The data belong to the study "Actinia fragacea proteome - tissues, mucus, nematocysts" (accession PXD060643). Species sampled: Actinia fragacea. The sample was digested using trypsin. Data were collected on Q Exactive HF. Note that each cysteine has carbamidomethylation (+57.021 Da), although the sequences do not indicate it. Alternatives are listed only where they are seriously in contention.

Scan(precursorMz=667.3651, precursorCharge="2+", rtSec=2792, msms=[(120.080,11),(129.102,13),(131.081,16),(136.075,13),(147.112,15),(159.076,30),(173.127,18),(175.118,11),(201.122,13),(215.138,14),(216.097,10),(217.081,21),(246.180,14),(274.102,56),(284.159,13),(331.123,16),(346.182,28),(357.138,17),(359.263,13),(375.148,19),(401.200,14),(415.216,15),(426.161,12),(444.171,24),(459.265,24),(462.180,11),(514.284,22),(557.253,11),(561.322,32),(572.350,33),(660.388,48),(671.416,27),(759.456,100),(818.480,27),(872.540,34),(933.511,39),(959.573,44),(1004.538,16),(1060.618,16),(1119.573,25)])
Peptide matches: {"TGDTSIVVSDIVK": "99%"}
Modified residues: none | Calculated mass: 1332.7137 Da | Error: +1.5 ppm | Intensity explained: 64% | Cleavages seen: 10 of 12 | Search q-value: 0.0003 | Source protein: Tight junction protein ZO-1-like isoform X1 (LOC116307187, A0A6P8J083) | Precursor neutral mass: 1332.716 Da
What each peak is:
y1 147.112
y2 246.180
y3 359.263
y5 561.322
y6 660.388
y7 759.456
y8 872.540
y9 959.573
y10 1060.618
b2 159.076
b3 274.102
b4 375.148
b5 462.180
y1-H2O 129.102
b4-H2O 357.138
b5-H2O 444.171
b6-H2O 557.253
a2 131.081
int. SI-CO 173.127
int. SI 201.122
int. DT 217.081
int. VVSD 401.200
int. VSDI 415.216